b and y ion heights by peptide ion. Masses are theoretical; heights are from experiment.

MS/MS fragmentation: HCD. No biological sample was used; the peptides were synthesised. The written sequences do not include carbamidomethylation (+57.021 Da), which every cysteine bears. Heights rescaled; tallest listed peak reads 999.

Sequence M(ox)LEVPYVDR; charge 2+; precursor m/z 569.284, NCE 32
175.119	130	y1
261.127	390	b2
290.146	30	y2
325.169	60	y5²⁺
389.214	20	y3
390.169	380	b3
489.238	50	b4
552.278	40	y4
649.330	999	y5
748.399	340	y6
877.441	490	y7
990.525	80	y8

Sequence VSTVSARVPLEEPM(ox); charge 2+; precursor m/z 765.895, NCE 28
166.053	100	y1
187.108	10	b2
263.106	999	y2
288.155	20	b3
392.149	30	y3
701.394	50	b7
731.328	70	y6
800.462	110	b8
830.396	10	y7
986.498	10	y8
1010.599	40	b10
1057.535	20	y9
1139.642	100	b11
1144.567	50	y10
1243.635	10	y11
1268.684	410	b12

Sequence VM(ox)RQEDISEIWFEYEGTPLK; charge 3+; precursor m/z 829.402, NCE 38
147.113	330	y1
247.111	60	b2
260.197	200	y2
357.250	999	y3
388.174	180	b6²⁺
458.297	140	y4
488.232	50	b8²⁺
515.319	220	y5
552.753	60	b9²⁺
644.361	150	y6
702.335	50	b11²⁺
775.340	350	b6
807.425	350	y7
888.424	120	b7
936.467	250	y8
975.456	60	b8
1042.497	100	y17²⁺
1083.536	280	y9
1104.499	569	b9
1217.583	190	b10
1269.615	60	y10

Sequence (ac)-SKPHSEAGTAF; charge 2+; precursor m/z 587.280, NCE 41
166.086	999	y1
237.123	230	y2
258.145	30	b2
290.148	40	b5²⁺
354.669	60	b6²⁺
390.188	30	b7²⁺
492.257	110	b4
708.331	70	b6
779.368	40	b7
836.390	70	b8
937.437	40	b9

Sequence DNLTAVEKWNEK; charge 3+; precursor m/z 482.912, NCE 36
147.113	440	y1
230.077	829	b2
276.155	200	y2
343.161	30	b3
390.198	440	y3
417.211	120	y6²⁺
466.745	350	y7²⁺
502.264	509	y8²⁺
552.788	240	y9²⁺
576.278	959	y4
609.330	90	y10²⁺
614.314	110	b6
704.373	619	y5
833.415	999	y6
932.484	400	y7
1003.521	250	y8
1104.568	40	y9

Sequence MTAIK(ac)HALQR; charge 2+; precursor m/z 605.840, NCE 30
175.119	150	y1
233.095	170	b2
303.178	120	y2
304.133	270	b3
312.682	70	y5²⁺
397.735	210	y6²⁺
416.262	180	y3
417.217	120	b4
454.277	250	y7²⁺
487.299	340	y4
489.796	769	y8²⁺
540.320	539	y9²⁺
587.322	110	b5
624.358	999	y5
724.381	100	b6
794.463	929	y6
907.547	270	y7
978.584	390	y8
1036.561	60	b9
1079.632	130	y9

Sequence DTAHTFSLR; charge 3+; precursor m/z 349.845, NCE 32
175.119	896	y1
217.082	46	b2
288.203	436	y2
312.179	126	y5²⁺
375.235	689	y3
380.709	184	y6²⁺
416.227	46	y7²⁺
522.303	425	y4
623.351	999	y5
760.410	80	y6

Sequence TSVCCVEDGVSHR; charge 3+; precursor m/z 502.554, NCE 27
175.119	50	y1
189.087	280	b2
200.109	40	y3²⁺
249.643	20	y4²⁺
278.154	90	y5²⁺
288.155	30	b3
312.178	40	y2
335.667	70	y6²⁺
399.210	310	y3
448.186	30	b4
449.723	40	y8²⁺
498.278	50	y4
529.738	240	y9²⁺
555.300	220	y5
608.217	50	b5
609.753	999	y10²⁺
659.287	689	y11²⁺
670.327	290	y6
702.803	280	y12²⁺
707.285	40	b6
799.369	230	y7
898.438	100	y8
1008.376	20	b9
1058.468	70	y9

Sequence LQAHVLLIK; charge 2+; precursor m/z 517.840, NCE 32
147.113	929	y1
242.150	999	b2
260.197	410	y2
275.161	10	b5²⁺
313.187	180	b3
331.703	60	b6²⁺
361.750	220	y6²⁺
373.281	180	y3
388.245	40	b7²⁺
397.268	460	y7²⁺
450.246	200	b4
461.298	300	y8²⁺
486.365	300	y4
549.314	310	b5
585.433	250	y5
662.398	450	b6
722.492	330	y6
775.482	549	b7
793.529	939	y7
888.567	120	b8
921.588	90	y8

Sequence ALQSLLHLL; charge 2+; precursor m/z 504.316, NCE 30
132.102	60	y1
185.128	729	b2
245.186	120	y2
304.710	90	y5²⁺
313.187	210	b3
348.226	20	y6²⁺
382.245	739	y3
400.219	90	b4
412.255	270	y7²⁺
468.797	110	y8²⁺
495.329	470	y4
513.303	30	b5
608.413	210	y5
626.387	20	b6
695.445	999	y6
763.446	50	b7
823.504	679	y7
876.530	20	b8
936.588	20	y8